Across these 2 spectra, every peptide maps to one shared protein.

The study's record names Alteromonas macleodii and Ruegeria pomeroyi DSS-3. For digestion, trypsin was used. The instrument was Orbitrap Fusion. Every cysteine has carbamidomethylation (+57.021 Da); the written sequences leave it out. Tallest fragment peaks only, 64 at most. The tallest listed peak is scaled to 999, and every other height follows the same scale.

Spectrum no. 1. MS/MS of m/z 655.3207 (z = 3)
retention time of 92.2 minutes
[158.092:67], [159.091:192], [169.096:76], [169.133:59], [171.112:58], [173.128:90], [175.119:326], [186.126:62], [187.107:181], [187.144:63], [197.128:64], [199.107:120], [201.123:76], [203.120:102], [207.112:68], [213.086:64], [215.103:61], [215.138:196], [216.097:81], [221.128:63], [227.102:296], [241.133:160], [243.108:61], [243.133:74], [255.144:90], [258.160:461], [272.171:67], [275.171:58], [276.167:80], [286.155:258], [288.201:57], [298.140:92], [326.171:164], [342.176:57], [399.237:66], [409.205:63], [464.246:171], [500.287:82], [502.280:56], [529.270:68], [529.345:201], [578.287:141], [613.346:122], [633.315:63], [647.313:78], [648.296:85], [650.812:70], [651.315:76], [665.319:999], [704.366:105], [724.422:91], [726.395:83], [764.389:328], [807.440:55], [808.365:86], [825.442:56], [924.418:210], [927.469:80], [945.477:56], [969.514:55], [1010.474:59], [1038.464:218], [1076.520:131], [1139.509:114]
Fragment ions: y1 175.119; y2 276.167; y4 464.246; y5 578.287; y6 665.319; y7 764.389; y8 924.418; y9 1038.464; y10 1139.509; b2 286.155; b3 399.237; b4 500.287; b7 825.442; y1-NH3 158.092; y6-H2O 647.313; y6-NH3 648.296; b7-H2O 807.440; a2 258.160; VS-H2O internal 169.096; TP-CO internal 171.112; VT-CO internal 173.128; VS internal 187.107; LT-CO internal 187.144; LT-H2O internal 197.128; TP internal 199.107; VT internal 201.123; LT internal 215.138; TN internal 216.097; PE internal 227.102; PEV internal 326.171; Imm-W 159.091
Candidates:
- WVLTPEVTNCVSNSTTR, 99%

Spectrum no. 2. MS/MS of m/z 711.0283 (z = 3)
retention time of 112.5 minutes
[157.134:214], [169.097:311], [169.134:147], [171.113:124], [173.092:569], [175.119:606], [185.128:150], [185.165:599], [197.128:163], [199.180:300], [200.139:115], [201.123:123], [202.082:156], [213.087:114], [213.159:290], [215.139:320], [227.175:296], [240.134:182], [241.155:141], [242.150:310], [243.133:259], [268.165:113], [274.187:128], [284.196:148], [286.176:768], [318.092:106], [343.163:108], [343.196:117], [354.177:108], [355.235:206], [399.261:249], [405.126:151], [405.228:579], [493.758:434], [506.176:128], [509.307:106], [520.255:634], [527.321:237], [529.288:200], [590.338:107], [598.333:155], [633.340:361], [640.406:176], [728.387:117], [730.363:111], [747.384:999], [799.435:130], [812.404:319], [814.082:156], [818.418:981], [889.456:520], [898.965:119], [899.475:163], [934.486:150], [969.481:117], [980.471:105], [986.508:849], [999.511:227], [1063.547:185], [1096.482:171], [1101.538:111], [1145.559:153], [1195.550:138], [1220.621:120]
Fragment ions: y1 175.119; y2 274.187; y3 405.228; y4 520.255; y5 633.340; y6 747.384; y7 818.418; y8 889.456; y9 986.508; y9²⁺ 493.758; y10 1101.538; b2 173.092; b3 286.176; b4 399.261; b5 527.321; b6 640.406; b11 1145.559; y9-NH3 969.481; b3-H2O 268.165; b5-H2O 509.307; AL-CO internal 157.134; PA internal 169.097; AL internal 185.128; LT-H2O internal 197.128; LL-CO internal 199.180; DP internal 213.087; LT internal 215.139; LL internal 227.175; PAA internal 240.134; LQ internal 242.150; SDD internal 318.092; NLD internal 343.163; QLT internal 343.196; PAAN internal 354.177; LLQ internal 355.235; SSDD internal 405.126
Candidates:
- TALLQLTSSDDPAANLDMVR, 99%

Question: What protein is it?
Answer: Hydrolase, carbon-nitrogen family (SPO0069, Q5LWM4, Ruegeria pomeroyi).

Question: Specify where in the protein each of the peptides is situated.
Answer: TALLQLTSSDDPAANLDMVR (3-22), WVLTPEVTNCVSNSTTR (35-51).

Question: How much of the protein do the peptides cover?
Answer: Coverage: 37 of 276 residues, 13%.